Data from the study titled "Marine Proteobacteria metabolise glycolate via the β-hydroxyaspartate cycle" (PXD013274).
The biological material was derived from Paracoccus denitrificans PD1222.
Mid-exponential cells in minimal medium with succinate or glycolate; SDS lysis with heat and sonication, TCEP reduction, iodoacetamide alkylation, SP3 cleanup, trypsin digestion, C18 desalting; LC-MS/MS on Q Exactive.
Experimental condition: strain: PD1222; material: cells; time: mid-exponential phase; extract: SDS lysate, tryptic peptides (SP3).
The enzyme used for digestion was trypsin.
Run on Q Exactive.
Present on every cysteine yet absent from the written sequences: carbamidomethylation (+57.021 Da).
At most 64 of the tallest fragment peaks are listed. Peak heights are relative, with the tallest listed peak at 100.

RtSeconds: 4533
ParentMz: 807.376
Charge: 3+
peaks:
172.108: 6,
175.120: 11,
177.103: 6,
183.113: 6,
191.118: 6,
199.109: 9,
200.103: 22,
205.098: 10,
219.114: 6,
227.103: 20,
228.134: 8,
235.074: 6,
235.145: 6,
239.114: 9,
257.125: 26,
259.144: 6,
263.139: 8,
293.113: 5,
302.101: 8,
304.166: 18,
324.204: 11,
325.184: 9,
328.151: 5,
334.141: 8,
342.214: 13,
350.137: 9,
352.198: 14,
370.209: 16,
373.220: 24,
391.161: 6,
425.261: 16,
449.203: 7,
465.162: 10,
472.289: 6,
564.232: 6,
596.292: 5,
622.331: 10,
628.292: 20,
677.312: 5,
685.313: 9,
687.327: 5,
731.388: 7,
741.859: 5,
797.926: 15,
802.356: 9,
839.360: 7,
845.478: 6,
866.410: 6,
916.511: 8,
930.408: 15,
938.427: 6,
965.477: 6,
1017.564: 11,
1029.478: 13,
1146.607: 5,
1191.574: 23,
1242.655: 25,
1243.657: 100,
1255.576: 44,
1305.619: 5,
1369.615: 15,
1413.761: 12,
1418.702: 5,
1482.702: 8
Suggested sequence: VGFADGEYVLNPEVQDM(ox)DHLR (very high)
Molecular formula: C105H158N28O36S | Monoisotopic mass: 2419.1114 Da | Explained intensity: 39% | Backbone bonds with an ion: 11 of 20 | Organism: Paracoccus denitrificans | Precursor neutral mass: 2419.106 Da
Peak labels:
- y1, 175.120
- y3, 425.261
- y5, 687.327
- y6, 802.356
- y7, 930.408
- y8, 1029.478
- y10, 1255.576
- y10++, 628.292
- y11, 1369.615
- y11++, 685.313
- y12, 1482.702
- y12++, 741.859
- b3, 304.166
- b8, 839.360
- b9, 938.427
- y7-CH4SO, 866.410
- y8-CH4SO, 965.477
- y10-CH4SO, 1191.574
- y10-CH4SO++, 596.292
- y11-CH4SO, 1305.619
- y12-CH4SO, 1418.702
- internal-DGE, 302.101
- internal-FAD, 334.141
- internal-GEY, 350.137
- internal-GFAD, 391.161
- internal-GEYV, 449.203
- internal-DGEY, 465.162